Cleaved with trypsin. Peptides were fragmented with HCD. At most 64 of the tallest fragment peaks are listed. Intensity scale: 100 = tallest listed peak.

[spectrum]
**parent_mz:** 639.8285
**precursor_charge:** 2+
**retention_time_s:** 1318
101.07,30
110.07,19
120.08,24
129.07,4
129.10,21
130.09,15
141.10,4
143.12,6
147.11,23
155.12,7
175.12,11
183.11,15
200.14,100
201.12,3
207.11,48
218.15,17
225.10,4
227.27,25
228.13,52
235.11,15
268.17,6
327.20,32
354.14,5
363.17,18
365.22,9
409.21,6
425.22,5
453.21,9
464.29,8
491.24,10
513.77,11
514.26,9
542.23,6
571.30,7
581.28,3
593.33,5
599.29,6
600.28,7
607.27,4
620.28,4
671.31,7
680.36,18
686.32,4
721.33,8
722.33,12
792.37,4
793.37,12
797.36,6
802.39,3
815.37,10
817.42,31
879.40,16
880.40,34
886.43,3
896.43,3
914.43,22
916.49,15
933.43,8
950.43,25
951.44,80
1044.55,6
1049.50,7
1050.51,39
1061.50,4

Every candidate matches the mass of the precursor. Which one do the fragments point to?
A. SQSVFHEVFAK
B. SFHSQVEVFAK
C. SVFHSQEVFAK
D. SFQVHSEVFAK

Option: D; peptide: SFQVHSEVFAK. Matched ions (b and y): 9 for A, 11 for B, 9 for C and 17 for D.

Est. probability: 99%
Interpreted peaks: 101.07 = imm. Q | 110.07 = imm. H | 120.08 = imm. F | 129.10 = y1-H2O | 130.09 = y1-NH3 | 147.11 = y1 | 200.14 = y2-H2O | 201.12 = y2-NH3 | 207.11 = a2 | 218.15 = y2 | 235.11 = b2 | 354.14 = internal HSE | 363.17 = b3 | 365.22 = y3 | 409.21 = y7++ | 453.21 = internal VHSE | 464.29 = y4 | 513.77 = y9-H2O++ | 514.26 = y9-NH3++ | 571.30 = a5 | 593.33 = y5 | 599.29 = b5 | 680.36 = y6 | 686.32 = b6 | 797.36 = b7-H2O | 815.37 = b7 | 817.42 = y7 | 896.43 = b8-H2O | 914.43 = b8 | 916.49 = y8 | 1044.55 = y9 | 1061.50 = b9